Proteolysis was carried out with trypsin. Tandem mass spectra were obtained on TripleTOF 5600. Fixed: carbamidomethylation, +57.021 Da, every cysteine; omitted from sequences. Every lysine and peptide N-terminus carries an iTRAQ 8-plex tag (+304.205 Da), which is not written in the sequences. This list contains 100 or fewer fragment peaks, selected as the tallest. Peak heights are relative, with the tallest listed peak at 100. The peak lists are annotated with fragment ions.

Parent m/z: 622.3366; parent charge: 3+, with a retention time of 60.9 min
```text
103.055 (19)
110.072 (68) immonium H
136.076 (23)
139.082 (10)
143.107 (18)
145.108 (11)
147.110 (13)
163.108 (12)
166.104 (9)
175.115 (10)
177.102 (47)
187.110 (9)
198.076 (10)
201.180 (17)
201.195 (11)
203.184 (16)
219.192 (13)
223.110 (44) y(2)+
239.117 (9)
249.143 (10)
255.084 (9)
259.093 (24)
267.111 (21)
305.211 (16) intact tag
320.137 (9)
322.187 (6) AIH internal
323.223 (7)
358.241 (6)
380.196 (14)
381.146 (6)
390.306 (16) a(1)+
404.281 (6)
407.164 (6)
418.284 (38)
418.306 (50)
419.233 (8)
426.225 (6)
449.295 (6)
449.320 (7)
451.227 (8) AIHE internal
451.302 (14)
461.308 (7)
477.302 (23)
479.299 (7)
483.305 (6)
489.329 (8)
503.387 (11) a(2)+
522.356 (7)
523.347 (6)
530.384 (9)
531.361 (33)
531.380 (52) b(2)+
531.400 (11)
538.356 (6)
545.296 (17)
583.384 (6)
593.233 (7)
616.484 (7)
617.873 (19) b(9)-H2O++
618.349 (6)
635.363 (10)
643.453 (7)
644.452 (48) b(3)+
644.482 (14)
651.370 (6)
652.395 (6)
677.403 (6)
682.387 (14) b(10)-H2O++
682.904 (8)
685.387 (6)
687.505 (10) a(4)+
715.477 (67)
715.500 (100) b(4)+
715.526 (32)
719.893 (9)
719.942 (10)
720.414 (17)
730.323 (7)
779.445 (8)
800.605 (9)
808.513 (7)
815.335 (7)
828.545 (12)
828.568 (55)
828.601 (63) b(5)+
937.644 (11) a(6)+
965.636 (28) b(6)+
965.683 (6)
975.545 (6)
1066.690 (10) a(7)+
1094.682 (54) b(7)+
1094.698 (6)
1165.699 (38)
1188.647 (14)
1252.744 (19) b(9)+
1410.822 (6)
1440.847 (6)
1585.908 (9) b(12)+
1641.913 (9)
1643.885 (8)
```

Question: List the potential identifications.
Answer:
1. LLLAIHEASEGFGFG 99%